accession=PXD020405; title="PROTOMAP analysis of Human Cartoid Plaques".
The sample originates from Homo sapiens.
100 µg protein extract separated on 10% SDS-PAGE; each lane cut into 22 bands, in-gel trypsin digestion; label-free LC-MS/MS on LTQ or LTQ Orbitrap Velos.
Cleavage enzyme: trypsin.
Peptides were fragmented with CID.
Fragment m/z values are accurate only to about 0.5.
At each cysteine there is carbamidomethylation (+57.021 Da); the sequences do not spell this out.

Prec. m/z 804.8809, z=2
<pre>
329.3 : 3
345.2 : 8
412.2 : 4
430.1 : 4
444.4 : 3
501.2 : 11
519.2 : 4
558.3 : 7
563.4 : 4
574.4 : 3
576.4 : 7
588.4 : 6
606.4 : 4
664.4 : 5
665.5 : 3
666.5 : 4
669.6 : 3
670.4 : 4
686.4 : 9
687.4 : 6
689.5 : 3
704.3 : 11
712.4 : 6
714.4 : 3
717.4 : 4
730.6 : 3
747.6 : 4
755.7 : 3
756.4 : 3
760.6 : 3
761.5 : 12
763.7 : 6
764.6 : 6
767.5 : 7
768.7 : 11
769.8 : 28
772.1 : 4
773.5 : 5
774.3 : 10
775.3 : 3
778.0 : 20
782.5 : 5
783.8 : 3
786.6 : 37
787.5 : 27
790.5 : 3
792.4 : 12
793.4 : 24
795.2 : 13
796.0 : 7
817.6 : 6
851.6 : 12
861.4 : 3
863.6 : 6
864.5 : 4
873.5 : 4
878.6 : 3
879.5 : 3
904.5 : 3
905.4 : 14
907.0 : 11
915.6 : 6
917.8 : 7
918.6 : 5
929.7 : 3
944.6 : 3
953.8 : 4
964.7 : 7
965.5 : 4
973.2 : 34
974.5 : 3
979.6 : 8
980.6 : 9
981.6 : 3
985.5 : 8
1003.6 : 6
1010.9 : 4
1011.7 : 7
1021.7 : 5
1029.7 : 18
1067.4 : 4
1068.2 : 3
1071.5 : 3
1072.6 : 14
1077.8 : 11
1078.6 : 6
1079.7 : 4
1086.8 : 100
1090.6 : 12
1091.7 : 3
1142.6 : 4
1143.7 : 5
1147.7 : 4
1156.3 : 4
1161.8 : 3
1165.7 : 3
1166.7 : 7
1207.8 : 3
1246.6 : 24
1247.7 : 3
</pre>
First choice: [+27.9949]-SGSSTASWIQNVDTK - highly likely, 85% / none of these - less likely, 15%
Monoisotopic mass: 1607.7427 Da; Bond coverage: 7 of 14; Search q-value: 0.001; Taxon: Homo sapiens; Neutral mass: 1607.747 Da; Order not fixed by the main ion series: S1-A6, D13-K15
Peak assignments:
ion	m/z
y3-H2O+	345.2
b5-H2O+	430.1
b6-H2O+	501.2
b6+	519.2
y5-H2O+	558.3
y5+	576.4
b7+	606.4
y6-H2O+	686.4
y6+	704.3
b8-H2O+	774.3
b8-H2O+ 13C	775.3
b8+	792.4
y7+	817.6
b9+	905.4
y8-H2O+	985.5
y8+	1003.6
y9-H2O+	1072.6
y9+	1090.6
y9+ 13C	1091.7
y10-H2O+	1143.7
b11+	1147.7
b12+	1246.6
b12+ 13C	1247.7